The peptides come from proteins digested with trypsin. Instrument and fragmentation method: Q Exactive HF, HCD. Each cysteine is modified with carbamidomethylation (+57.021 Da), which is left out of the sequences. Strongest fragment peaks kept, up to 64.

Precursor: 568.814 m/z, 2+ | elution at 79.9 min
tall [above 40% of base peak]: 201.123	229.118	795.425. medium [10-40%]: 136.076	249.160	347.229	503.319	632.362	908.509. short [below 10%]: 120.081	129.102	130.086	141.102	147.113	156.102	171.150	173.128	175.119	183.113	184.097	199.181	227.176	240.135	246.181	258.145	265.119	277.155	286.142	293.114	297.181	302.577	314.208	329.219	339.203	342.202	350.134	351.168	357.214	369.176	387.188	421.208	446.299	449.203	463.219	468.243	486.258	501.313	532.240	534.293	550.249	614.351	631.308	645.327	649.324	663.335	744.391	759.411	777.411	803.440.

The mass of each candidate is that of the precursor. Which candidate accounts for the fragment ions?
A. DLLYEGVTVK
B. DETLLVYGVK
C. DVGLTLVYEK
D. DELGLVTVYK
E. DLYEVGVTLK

A, i.e. DLLYEGVTVK.

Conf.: 0.99
Interpreted peaks: 129.102 [y1-H2O], 130.086 [y1-NH3], 136.076 [Y immonium], 147.113 [y1], 199.181 [int. LL-CO], 201.123 [a2], 227.176 [int. LL], 229.118 [b2], 240.135 [int. GVT-H2O], 246.181 [y2], 249.160 [int. LY-CO], 258.145 [int. GVT], 265.119 [int. YE-CO], 277.155 [int. LY], 286.142 [int. EGV], 293.114 [int. YE], 314.208 [a3], 329.219 [y3-H2O], 342.202 [b3], 347.229 [y3], 350.134 [int. YEG], 357.214 [int. GVTV], 387.188 [int. EGVT], 446.299 [y4], 449.203 [int. YEGV], 463.219 [int. LYEG], 503.319 [y5], 614.351 [y6-H2O], 632.362 [y6], 777.411 [y7-H2O], 795.425 [y7], 908.509 [y8]